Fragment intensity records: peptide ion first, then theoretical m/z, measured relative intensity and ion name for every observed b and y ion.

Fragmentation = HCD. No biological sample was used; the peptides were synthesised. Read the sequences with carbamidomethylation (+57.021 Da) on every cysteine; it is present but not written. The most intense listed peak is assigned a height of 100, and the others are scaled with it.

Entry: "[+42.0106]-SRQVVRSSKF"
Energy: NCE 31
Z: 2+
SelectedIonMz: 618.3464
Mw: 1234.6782
mz_values: [166.0863, 286.1510, 294.1812, 384.7274, 428.2434, 468.2453, 471.7594, 513.2780, 535.8069, 612.3464, 624.3464, 723.4148, 768.4475, 822.4832, 942.5115, 950.5418]
intensity_values: [2, 12, 5, 8, 4, 4, 6, 4, 100, 19, 5, 7, 3, 4, 3, 12]
ion: ["y1", "b2", "y2", "b6++", "b7++", "y4", "b8++", "b4", "b9++", "b5", "y5", "y6", "b6", "y7", "b8", "y8"]

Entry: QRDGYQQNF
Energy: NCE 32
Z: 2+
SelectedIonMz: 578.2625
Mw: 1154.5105
mz_values: [166.0863, 280.1292, 285.1670, 310.6430, 374.6723, 400.1939, 408.1878, 438.7016, 457.2154, 620.2787, 748.3373, 876.3959, 990.4388]
intensity_values: [63, 27, 13, 4, 24, 8, 5, 15, 9, 92, 100, 69, 18]
ion: ["y1", "y2", "b2", "b5++", "b6++", "b3", "y3", "b7++", "b4", "b5", "b6", "b7", "b8"]

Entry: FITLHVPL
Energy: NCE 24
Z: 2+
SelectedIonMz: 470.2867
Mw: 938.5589
mz_values: [132.1019, 229.1547, 261.1598, 328.2231, 356.2130, 362.2074, 396.7525, 404.7394, 465.2820, 578.3661, 612.3504, 679.4138, 711.4188, 792.4978, 808.4716]
intensity_values: [7, 67, 48, 5, 3, 5, 3, 5, 6, 6, 12, 100, 40, 10, 3]
ion: ["y1", "y2", "b2", "y3", "b6++", "b3", "y7++", "b7++", "y4", "y5", "b5", "y6", "b6", "y7", "b7"]

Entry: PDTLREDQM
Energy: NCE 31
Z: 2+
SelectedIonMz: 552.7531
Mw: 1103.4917
mz_values: [150.0583, 213.0870, 278.1169, 314.1347, 414.1983, 446.7133, 478.2276, 583.3198, 678.2875, 712.3624, 791.3716, 827.3893, 892.4193, 955.4479, 1007.4462]
intensity_values: [6, 12, 1, 4, 10, 2, 8, 2, 3, 2, 3, 9, 100, 5, 12]
ion: ["y1", "b2", "y2", "b3", "b7++", "y7++", "b8++", "b5", "y5", "b6", "y6", "b7", "y7", "b8", "y8"]

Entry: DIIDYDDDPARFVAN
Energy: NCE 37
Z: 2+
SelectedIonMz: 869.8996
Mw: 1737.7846
mz_values: [133.0608, 204.0979, 229.1183, 342.2024, 457.2293, 606.3358, 774.4257, 889.4526, 1004.4796, 1119.5065, 1282.5698, 1289.5645, 1397.5968, 1436.6328]
intensity_values: [27, 19, 90, 9, 11, 5, 100, 12, 11, 13, 10, 5, 9, 2]
ion: ["y1", "y2", "b2", "b3", "b4", "y5", "y7", "y8", "y9", "y10", "y11", "b11", "y12", "b12"]

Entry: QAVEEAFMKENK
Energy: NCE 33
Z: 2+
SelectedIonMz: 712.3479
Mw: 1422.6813
mz_values: [147.1128, 200.1030, 261.1557, 299.1714, 390.1983, 428.2140, 434.2233, 498.7446, 518.2933, 557.2566, 563.2659, 612.8001, 628.2937, 639.2952, 648.3187, 649.3338, 775.3621, 796.4022, 867.4393, 996.4819, 1125.5245, 1163.5402, 1224.5929, 1277.5830, 1295.6300]
intensity_values: [27, 93, 61, 68, 37, 11, 10, 8, 64, 4, 17, 16, 4, 7, 11, 61, 3, 79, 97, 76, 100, 6, 73, 5, 17]
ion: ["y1", "b2", "y2", "b3", "y3", "b4", "y7++", "y8++", "y4", "b5", "y9++", "y10++", "b6", "b11++", "y11++", "y5", "b7", "y6", "y7", "y8", "y9", "b10", "y10", "b11", "y11"]

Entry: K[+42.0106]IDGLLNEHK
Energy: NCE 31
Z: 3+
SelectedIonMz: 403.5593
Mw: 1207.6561
mz_values: [142.5895, 147.1128, 264.1323, 284.1717, 284.1969, 285.1683, 320.6743, 377.2163, 399.2238, 405.7271, 413.2143, 456.2453, 463.2405, 519.7825, 527.2573, 569.3293, 640.3413, 753.4254, 810.4468, 925.4738]
intensity_values: [2, 15, 6, 64, 21, 4, 13, 5, 28, 10, 19, 85, 14, 2, 100, 17, 65, 4, 11, 13]
ion: ["y2++", "y1", "y4++", "y2", "b2", "b5++", "y5++", "y6++", "b3", "y7++", "y3", "b4", "y8++", "y9++", "y4", "b5", "y5", "y6", "y7", "y8"]

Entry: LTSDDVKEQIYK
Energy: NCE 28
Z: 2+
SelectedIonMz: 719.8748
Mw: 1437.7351
mz_values: [147.1128, 215.1390, 310.1761, 423.2602, 454.2660, 511.7795, 532.2249, 551.3188, 569.2930, 612.8090, 631.2933, 663.3328, 680.3614, 759.3883, 808.4564, 888.4309, 907.5247, 1016.4895, 1022.5517, 1129.5735, 1137.5786, 1224.6107, 1292.6368, 1325.6583]
intensity_values: [26, 33, 48, 7, 7, 10, 12, 12, 12, 100, 7, 100, 26, 2, 36, 7, 21, 19, 21, 26, 17, 64, 7, 10]
ion: ["y1", "b2", "y2", "y3", "y7++", "y8++", "b5", "y4", "y9++", "y10++", "b6", "y11++", "y5", "b7", "y6", "b8", "y7", "b9", "y8", "b10", "y9", "y10", "b11", "y11"]